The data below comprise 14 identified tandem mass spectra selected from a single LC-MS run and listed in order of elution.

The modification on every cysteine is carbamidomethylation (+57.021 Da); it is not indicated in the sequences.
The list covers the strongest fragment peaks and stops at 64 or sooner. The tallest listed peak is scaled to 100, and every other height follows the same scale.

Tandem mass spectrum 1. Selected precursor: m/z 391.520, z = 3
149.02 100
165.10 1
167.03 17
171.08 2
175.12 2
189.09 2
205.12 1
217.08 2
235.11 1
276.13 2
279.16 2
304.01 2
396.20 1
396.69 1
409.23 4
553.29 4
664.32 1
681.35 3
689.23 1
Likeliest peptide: TDFQQGSPHR (0.90)
Modifications: none | Cleavages seen: 5 of 9 | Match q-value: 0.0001 | Order not shown by the fragments: T1-D2, F3-Q4, G6-S7, P8-H9
Assignments:
* 175.12 = y1+
* 409.23 = y3+
* 205.12 = y3++
* 553.29 = y5+
* 681.35 = y6+
* 217.08 = b2+
* 664.32 = y6-NH3+
* 396.20 = y7-H2O++
* 396.69 = y7-NH3++
* 189.09 = a2+

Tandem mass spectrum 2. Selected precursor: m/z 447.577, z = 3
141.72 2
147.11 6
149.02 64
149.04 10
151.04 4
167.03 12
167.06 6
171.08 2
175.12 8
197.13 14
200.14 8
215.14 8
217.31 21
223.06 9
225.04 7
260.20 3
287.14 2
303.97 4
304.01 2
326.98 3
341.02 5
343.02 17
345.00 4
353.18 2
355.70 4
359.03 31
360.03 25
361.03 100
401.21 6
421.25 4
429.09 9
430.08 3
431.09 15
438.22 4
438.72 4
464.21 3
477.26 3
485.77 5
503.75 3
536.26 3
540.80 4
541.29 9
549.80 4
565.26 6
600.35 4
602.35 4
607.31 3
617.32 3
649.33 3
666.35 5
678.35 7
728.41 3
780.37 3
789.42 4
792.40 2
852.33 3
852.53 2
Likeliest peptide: EIQELQAKPER (0.90)
Modifications: none | Cleavages seen: 7 of 10 | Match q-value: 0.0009 | Order not shown by the fragments: E1-I2, A7-K8, P9-E10
Assignments:
* 175.12 = y1+
* 401.21 = y3+
* 600.35 = y5+
* 728.41 = y6+
* 421.25 = y7++
* 485.77 = y8++
* 549.80 = y9++
* 287.14 = y2-NH3+
* 355.70 = y6-H2O++
* 477.26 = y8-NH3++
* 540.80 = y9-H2O++
* 541.29 = y9-NH3++
* 353.18 = b3-H2O+
* 215.14 = a2+

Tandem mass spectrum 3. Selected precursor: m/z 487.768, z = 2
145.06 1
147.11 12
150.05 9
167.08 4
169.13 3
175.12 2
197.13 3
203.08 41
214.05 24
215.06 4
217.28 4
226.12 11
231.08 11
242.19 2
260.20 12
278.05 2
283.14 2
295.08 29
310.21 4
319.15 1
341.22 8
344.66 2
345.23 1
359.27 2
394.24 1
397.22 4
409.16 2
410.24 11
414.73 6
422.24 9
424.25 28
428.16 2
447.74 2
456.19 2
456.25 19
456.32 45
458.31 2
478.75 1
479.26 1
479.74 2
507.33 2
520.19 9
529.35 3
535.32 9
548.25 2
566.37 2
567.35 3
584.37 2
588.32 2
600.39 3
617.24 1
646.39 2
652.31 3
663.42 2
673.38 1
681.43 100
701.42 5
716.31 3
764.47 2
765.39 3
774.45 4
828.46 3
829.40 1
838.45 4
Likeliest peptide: SGETAAIVAR (0.90)
Modifications: none | Cleavages seen: 6 of 9 | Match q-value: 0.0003 | Order not shown by the fragments: S1-G2, E3-T4, V8-A9
Assignments:
* 175.12 = y1+
* 345.23 = y3+
* 458.31 = y4+
* 529.35 = y5+
* 600.39 = y6+
* 145.06 = b2+
* 479.26 = precursor-NH3++

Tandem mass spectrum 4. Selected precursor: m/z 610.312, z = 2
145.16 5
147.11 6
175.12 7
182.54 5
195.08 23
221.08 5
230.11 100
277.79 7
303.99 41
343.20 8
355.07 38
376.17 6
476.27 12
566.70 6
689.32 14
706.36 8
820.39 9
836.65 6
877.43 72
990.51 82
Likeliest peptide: TQIGNTESELK (0.99)
Modifications: none | Cleavages seen: 5 of 10 | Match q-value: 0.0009 | Order not shown by the fragments: T1-Q2, G4-N5, T6-E7, S8-L10
Assignments:
* 147.11 = y1+
* 476.27 = y4+
* 706.36 = y6+
* 877.43 = y8+
* 990.51 = y9+
* 230.11 = b2+
* 343.20 = b3+

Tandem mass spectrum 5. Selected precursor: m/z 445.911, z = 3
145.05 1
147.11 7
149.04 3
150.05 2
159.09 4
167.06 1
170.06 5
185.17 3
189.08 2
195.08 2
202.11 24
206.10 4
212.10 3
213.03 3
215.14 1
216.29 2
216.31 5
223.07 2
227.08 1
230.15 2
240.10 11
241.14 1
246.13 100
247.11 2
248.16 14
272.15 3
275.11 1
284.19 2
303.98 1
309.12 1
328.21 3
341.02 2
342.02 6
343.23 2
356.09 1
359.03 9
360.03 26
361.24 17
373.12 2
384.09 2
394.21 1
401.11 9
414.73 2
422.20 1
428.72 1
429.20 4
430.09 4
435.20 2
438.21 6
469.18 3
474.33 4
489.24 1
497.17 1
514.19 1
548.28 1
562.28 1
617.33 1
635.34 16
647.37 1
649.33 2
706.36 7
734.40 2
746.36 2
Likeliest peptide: LVM[Oxidation]ELSGESVKK (0.90)
Modifications: oxidation on M3 | Cleavages seen: 6 of 11 | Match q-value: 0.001 | Order not shown by the fragments: L1-V2, M3-E4, E8-K11
Assignments:
* 147.11 = y1+
* 647.37 = y6+
* 734.40 = y7+
* 562.28 = y10++
* 489.24 = b4+
* 746.36 = b7+
* 185.17 = a2+

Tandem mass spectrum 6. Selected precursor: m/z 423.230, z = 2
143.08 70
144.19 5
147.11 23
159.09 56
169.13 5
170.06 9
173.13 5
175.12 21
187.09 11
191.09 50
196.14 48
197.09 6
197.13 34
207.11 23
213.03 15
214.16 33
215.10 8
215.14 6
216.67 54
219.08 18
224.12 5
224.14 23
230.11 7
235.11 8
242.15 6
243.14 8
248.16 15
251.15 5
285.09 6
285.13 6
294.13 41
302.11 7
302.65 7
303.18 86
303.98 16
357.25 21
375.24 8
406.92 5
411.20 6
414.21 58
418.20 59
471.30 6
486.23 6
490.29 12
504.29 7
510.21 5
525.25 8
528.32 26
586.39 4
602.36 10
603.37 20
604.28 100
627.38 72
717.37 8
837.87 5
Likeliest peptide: SMVGNPLK (0.98)
Modifications: none | Cleavages seen: 5 of 7 | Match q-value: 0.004 | Order not shown by the fragments: S1-M2, P6-L7
Assignments:
* 147.11 = y1+
* 357.25 = y3+
* 471.30 = y4+
* 528.32 = y5+
* 627.38 = y6+
* 219.08 = b2+
* 191.09 = a2+

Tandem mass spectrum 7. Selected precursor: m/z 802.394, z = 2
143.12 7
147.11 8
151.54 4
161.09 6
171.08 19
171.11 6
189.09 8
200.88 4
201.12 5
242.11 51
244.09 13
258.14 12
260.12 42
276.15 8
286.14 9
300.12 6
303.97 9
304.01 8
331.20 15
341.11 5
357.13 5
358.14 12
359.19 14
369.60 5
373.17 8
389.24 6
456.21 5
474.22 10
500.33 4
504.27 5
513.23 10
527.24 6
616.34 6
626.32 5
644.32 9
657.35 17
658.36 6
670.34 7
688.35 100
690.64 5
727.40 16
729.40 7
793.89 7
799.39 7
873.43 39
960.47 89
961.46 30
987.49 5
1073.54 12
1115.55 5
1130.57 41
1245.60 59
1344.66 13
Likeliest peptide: TSAVDGLSGQPSDIEK (0.99)
Modifications: none | Cleavages seen: 12 of 15 | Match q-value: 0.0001 | Order not shown by the fragments: T1-S2, G9-Q10, P11-S12
Assignments:
* 147.11 = y1+
* 276.15 = y2+
* 389.24 = y3+
* 504.27 = y4+
* 688.35 = y6+
* 873.43 = y8+
* 960.47 = y9+
* 1073.54 = y10+
* 1130.57 = y11+
* 1245.60 = y12+
* 1344.66 = y13+
* 189.09 = b2+
* 260.12 = b3+
* 359.19 = b4+
* 474.22 = b5+
* 644.32 = b7+
* 258.14 = y2-H2O+
* 670.34 = y6-H2O+
* 799.39 = y7-NH3+
* 171.08 = b2-H2O+
* 242.11 = b3-H2O+
* 456.21 = b5-H2O+
* 513.23 = b6-H2O+
* 626.32 = b7-H2O+
* 161.09 = a2+
* 331.20 = a4+
* 793.89 = precursor-NH3++
* 143.12 = int AV-CO
* 171.11 = int AV
* 201.12 = int LS
* 286.14 = int AVD
* 300.12 = int PSD
* 373.17 = int SAVD

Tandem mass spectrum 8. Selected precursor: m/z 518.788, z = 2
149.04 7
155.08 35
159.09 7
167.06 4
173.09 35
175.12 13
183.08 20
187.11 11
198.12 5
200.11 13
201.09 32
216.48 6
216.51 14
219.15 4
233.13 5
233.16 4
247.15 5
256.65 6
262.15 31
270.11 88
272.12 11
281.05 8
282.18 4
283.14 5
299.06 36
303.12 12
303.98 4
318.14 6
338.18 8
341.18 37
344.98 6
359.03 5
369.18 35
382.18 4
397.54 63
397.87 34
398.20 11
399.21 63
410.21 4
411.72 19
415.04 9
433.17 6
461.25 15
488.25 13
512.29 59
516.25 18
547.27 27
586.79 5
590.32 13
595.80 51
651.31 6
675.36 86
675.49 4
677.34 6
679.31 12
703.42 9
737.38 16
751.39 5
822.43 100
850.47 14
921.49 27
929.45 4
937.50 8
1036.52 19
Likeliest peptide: VSLFGGDITK (0.90)
Modifications: none | Cleavages seen: 4 of 9 | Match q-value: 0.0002 | Order not shown by the fragments: G5-K10
Assignments:
* 590.32 = y6+
* 737.38 = y7+
* 850.47 = y8+
* 937.50 = y9+
* 187.11 = b2+
* 282.18 = b3-H2O+

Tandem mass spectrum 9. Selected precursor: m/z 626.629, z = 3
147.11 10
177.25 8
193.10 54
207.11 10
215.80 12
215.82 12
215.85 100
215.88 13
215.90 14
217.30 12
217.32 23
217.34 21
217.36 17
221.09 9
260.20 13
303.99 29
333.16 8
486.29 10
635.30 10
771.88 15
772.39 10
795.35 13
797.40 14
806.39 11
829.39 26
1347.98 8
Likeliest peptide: GYDAM[Oxidation]EYYNRIPELK (0.90)
Modifications: oxidation on M5 | Cleavages seen: 5 of 14 | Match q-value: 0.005 | Order not shown by the fragments: G1-Y2, A4-I11, P12-E13
Assignments:
* 147.11 = y1+
* 260.20 = y2+
* 486.29 = y4+
* 771.88 = y12++
* 829.39 = y13++
* 221.09 = b2+
* 193.10 = a2+

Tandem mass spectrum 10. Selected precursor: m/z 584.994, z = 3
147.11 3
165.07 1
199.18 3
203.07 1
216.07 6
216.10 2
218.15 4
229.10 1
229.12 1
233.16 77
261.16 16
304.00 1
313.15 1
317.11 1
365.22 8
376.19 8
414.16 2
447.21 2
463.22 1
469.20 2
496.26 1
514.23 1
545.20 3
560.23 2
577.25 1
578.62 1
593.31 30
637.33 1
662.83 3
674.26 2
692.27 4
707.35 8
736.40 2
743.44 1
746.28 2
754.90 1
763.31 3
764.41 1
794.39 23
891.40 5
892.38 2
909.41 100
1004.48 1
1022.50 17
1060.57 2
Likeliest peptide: LLLEHSPQVVNFQTK (0.90)
Modifications: none | Cleavages seen: 5 of 14 | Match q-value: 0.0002 | Order not shown by the fragments: E4-S6, P7-V9, N11-T14
Assignments:
* 147.11 = y1+
* 637.33 = y5+
* 736.40 = y6+
* 1060.57 = y9+
* 707.35 = y12++
* 754.90 = y13-H2O++
* 199.18 = a2+

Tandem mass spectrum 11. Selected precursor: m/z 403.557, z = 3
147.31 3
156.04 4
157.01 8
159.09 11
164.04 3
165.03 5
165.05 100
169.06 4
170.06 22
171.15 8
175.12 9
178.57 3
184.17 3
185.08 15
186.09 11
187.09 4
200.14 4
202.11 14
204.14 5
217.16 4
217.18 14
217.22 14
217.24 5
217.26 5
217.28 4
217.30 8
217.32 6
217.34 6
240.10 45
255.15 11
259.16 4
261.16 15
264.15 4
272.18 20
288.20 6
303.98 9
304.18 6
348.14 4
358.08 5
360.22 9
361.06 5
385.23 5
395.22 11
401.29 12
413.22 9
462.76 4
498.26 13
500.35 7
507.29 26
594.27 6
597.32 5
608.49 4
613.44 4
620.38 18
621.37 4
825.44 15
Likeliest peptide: GQVVDLVHWR (0.90)
Modifications: none | Cleavages seen: 6 of 9 | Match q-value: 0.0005 | Order not shown by the fragments: G1-Q2, D5-L6, H8-W9
Assignments:
* 175.12 = y1+
* 498.26 = y3+
* 597.32 = y4+
* 825.44 = y6+
* 413.22 = y6++
* 462.76 = y7++
* 186.09 = b2+
* 169.06 = b2-NH3+
* 159.09 = immonium W

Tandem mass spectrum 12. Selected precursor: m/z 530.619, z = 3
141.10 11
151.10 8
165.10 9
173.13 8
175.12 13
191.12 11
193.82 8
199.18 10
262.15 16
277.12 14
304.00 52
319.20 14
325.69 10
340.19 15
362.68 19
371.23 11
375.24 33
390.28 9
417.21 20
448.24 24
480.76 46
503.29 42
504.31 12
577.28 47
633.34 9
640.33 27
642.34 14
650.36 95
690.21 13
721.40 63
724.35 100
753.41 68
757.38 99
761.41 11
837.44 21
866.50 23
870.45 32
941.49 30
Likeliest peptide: GDIKPELLFEETAK (0.90)
Modifications: none | Cleavages seen: 6 of 13 | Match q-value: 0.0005 | Order not shown by the fragments: G1-E6, T12-K14
Assignments:
* 319.20 = y3+
* 448.24 = y4+
* 577.28 = y5+
* 724.35 = y6+
* 362.68 = y6++
* 837.44 = y7+
* 640.33 = b6+
* 753.41 = b7+
* 866.50 = b8+
* 151.10 = y3-H2O++
* 340.19 = int PEL
Likely interfering peptide: KLEAAEDIAFQLSR [z=3] - y1+ 175.12, y2+ 262.15, y3+ 375.24, y4+ 503.29, b6+ 642.34, y5+ 650.36, y6+ 721.40, b7+ 757.38, b8+ 870.45

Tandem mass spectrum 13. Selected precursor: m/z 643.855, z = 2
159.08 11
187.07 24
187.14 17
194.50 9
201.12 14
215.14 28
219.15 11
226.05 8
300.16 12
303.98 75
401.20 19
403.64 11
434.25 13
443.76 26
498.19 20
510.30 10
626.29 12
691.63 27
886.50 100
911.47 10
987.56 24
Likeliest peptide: GEITPELLGVMK (0.90)
Modifications: none | Cleavages seen: 4 of 11 | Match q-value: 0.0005 | Order not shown by the fragments: G1-E2, P5-L8, G9-K12
Assignments:
* 434.25 = y4+
* 886.50 = y8+
* 443.76 = y8++
* 987.56 = y9+
* 187.07 = b2+
* 300.16 = b3+
* 401.20 = b4+
* 159.08 = a2+
* 187.14 = int IT-CO
* 215.14 = int IT

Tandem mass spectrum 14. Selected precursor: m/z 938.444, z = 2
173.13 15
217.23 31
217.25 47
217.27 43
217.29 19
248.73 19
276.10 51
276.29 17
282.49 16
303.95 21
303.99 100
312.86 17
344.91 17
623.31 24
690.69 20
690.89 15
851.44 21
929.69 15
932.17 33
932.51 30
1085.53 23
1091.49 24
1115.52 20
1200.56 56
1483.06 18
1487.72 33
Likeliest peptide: SGMISSLDFSDIM[Oxidation]STIR (0.90)
Modifications: oxidation on M13 | Cleavages seen: 6 of 16 | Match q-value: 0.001 | Order not shown by the fragments: S1-M3, S5-L7, F9-S10, D11-I12, M13-R17
Assignments:
* 623.31 = y5+
* 851.44 = y7+
* 1085.53 = y9+
* 1200.56 = y10+
* 1487.72 = y13+
* 276.10 = b3+

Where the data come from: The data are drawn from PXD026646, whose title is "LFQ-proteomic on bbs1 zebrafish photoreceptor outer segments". Derived from Danio rerio. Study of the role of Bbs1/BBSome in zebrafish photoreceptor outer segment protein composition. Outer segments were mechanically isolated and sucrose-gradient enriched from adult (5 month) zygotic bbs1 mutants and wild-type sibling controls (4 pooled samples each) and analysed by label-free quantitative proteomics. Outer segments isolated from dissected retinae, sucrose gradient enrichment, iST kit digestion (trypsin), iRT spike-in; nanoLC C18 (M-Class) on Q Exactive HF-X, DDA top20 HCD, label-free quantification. Sample conditions: material: photoreceptor outer segments (retina); genotype: bbs1 knockout; time: adult, 5 months; extract: sucrose gradient enriched outer segments. The peptides result from digestion with trypsin. The peptide ions were fragmented by HCD.